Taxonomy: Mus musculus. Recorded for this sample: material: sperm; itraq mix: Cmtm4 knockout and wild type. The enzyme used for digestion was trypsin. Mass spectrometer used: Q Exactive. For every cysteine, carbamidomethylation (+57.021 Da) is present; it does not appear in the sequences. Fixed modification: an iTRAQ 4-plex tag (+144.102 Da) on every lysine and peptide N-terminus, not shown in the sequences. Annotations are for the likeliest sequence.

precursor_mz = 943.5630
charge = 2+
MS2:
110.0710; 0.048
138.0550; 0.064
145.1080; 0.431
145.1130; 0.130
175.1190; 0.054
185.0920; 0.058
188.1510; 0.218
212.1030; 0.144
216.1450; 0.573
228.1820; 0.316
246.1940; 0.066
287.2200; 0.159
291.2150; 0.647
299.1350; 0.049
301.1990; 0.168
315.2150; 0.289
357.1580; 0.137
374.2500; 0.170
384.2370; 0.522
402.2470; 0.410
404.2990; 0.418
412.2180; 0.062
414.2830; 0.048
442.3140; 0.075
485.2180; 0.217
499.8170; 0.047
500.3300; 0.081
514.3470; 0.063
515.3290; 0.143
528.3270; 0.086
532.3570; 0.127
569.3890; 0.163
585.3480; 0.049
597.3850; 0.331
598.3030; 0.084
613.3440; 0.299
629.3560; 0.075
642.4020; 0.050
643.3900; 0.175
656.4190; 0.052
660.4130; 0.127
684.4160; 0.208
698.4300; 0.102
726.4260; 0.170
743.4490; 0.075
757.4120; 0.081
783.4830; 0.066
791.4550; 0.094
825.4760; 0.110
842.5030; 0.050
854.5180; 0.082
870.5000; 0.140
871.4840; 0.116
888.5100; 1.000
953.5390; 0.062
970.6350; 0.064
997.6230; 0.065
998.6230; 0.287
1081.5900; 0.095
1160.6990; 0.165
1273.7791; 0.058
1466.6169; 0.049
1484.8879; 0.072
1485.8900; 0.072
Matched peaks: 145.1080 (whole tag), 185.0920 (internal SP), 188.1510 (a(1)), 212.1030 (internal PN), 216.1450 (b(1)), 287.2200 (a(2)), 291.2150 (y(1)), 299.1350 (internal SPN), 315.2150 (b(2)), 357.1580 (internal PMQ), 374.2500 (a(3)), 384.2370 (b(3)-H2O), 402.2470 (b(3)), 404.2990 (y(2)), 412.2180 (internal SPNL), 485.2180 (internal PMQQ), 499.8170 (b(7)^2), 500.3300 (internal NLK), 514.3470 (y(3)-H2O), 515.3290 (y(3)-NH3), 532.3570 (y(3)), 585.3480 (a(5)), 597.3850 (internal PNLK), 598.3030 (internal PMQQI), 613.3440 (b(5)), 629.3560 (internal KPMQ), 642.4020 (y(4)-H2O), 643.3900 (y(4)-NH3), 660.4130 (y(4)), 698.4300 (a(6)), 726.4260 (b(6)), 791.4550 (y(5)), 825.4760 (internal PNLKPM), 871.4840 (y(6)-NH3), 888.5100 (y(6)), 970.6350 (a(7)), 998.6230 (b(7)), 1160.6990 (y(7)), 1273.7791 (y(8)), 1484.8879 (y(10)), 1485.8900 (y(10) 13C)
Best hit: AVSPNLKPMQQIK, probability 99%
Modifications: only the fixed ones; Matched intensity: 79%; Measured neutral mass: 1885.111 Da; Order not fixed by the main ion series: P4-N5